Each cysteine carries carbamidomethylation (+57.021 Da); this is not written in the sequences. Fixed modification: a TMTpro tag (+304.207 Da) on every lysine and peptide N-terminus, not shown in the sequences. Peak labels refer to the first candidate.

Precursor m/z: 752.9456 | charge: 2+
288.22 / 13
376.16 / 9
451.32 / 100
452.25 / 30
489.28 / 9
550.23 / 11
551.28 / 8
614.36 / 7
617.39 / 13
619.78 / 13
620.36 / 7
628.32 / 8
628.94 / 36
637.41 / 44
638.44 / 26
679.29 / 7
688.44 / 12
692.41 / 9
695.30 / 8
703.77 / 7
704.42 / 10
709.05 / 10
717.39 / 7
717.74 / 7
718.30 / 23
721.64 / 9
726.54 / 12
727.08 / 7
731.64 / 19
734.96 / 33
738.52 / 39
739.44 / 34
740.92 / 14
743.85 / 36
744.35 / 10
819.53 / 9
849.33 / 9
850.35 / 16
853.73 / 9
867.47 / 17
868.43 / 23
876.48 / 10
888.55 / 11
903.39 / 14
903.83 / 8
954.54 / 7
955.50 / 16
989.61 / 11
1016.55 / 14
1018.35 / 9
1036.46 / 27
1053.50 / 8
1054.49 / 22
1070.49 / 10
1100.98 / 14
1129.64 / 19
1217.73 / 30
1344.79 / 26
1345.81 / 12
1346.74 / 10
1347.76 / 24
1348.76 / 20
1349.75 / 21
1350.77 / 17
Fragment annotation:
y2: 288.22
b1: 376.16
b2: 489.28
b3: 617.39
b4: 688.44
precursor-H2O 2+: 743.85
b5: 819.53
b6: 876.48
y8: 888.55
b7: 989.61
y9: 1016.55
b8-H2O: 1070.49
y10: 1129.64
b9: 1217.73
Suggested sequence: ALQAMGIVEIR
Assignment confidence: firm
Modified residues: only the fixed ones
Molecular formula: C60[13C]7H118N16[15N]2O18S
Theoretical neutral mass: 1503.8768 Da
Mass error: -0.1 ppm
Explained intensity: 19%
Bond coverage: 8 of 10
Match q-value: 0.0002
Organism: Streptomyces formicae

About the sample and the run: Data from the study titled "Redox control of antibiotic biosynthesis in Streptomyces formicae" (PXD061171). Taxon: Streptomyces formicae. Conditions of this sample: material: whole-cell biomass; medium: SFM agar; time: 5 days growth. Cleaved with trypsin. Acquired on Orbitrap Eclipse with CID. Fragment tolerance: 0.5 m/z.